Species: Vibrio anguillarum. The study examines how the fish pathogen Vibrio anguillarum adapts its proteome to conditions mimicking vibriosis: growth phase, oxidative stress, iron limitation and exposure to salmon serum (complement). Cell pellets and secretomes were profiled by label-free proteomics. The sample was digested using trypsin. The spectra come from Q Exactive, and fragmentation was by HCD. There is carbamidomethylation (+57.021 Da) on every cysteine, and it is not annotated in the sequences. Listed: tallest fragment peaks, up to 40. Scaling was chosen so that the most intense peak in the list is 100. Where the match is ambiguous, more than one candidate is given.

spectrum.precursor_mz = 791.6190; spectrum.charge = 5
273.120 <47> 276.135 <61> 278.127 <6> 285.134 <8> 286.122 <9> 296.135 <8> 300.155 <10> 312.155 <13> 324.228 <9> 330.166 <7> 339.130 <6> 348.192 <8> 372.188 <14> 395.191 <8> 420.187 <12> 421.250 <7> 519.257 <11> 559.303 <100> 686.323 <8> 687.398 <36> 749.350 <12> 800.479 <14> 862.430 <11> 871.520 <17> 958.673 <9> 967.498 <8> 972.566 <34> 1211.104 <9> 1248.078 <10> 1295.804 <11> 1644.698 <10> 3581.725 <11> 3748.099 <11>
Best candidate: IFSGQVETFQVTGSEGELGIFHGHTPLLTAIKPGMVR
Conf.: strong
Alternatives: -
Modified residues: none
Calculated monoisotopic mass: 3953.0509 Da
Error: +1.9 ppm
Share of listed intensity explained: 76%
Cleavages seen: 7 of 36
Protein match: ATP synthase epsilon chain (atpC, A0A191W7E7)
Species: Vibrio anguillarum
Matched peaks: SGQ internal 273.120; FQ internal 276.135; GHT-H2O internal 278.127; FH internal 285.134; PGM internal 286.122; GHT internal 296.135; GEL internal 300.155; VET-H2O internal 312.155; PLL internal 324.228; VET internal 330.166; b(3) 348.192; SGQV internal 372.188; FSGQ internal 420.187; y(5) 559.303; y(6) 687.398; y(7) 800.479; b(8) 862.430; y(8) 871.520; y(9) 972.566